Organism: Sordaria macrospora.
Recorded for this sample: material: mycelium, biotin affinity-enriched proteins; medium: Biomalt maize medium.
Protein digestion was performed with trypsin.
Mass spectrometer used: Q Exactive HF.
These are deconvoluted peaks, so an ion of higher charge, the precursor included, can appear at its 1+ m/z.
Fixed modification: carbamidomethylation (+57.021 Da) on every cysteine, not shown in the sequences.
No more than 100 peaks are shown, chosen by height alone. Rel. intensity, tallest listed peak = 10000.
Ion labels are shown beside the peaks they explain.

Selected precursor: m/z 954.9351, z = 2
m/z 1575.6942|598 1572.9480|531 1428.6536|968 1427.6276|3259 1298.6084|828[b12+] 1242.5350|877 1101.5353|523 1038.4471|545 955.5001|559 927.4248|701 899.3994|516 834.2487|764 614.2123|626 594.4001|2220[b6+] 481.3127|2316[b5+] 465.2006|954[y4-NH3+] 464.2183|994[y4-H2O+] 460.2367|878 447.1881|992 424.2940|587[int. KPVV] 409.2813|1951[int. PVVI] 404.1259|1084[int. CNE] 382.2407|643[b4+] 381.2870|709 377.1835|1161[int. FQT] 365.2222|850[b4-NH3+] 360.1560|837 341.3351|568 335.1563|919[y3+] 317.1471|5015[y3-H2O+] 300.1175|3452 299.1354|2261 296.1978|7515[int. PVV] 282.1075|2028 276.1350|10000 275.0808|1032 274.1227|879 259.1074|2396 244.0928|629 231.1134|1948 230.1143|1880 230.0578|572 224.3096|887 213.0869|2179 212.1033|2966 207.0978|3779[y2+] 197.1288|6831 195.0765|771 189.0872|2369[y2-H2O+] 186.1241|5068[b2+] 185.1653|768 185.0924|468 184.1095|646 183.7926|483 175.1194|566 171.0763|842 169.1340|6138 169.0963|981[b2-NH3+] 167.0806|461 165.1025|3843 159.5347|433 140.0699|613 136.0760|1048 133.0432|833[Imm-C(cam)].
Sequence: GKPVVICNEDDAEFQTS 0.99
Formula: C80H125N21O31S | Monoisotopic mass: 1907.8571 Da | Precursor error: -0.8 ppm | Explained intensity: 36% | Bonds covered: 7 of 16 | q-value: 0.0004 | Species: Sordaria macrospora | Precursor neutral mass: 1907.856 Da